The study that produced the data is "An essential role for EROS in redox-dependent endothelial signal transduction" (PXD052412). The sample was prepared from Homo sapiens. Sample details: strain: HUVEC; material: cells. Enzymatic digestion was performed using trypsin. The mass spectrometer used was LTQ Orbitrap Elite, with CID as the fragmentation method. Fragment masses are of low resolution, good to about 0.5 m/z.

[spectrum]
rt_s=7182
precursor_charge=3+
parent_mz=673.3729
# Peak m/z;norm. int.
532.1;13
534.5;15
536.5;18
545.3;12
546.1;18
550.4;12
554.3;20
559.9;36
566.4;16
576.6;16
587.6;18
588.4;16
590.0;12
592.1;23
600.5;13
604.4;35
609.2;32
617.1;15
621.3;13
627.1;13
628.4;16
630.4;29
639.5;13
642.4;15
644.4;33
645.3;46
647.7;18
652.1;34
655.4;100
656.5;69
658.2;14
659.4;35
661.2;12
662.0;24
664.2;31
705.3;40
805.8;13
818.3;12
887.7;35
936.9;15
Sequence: LLIDVITVFGELTDENVK, 0.75
Fragment matches: {"536.5": "b10^2+ or b5-H2O", "554.3": "b5", "576.6": "y10^2+", "604.4": "y5", "705.3": "y6", "818.3": "y7"}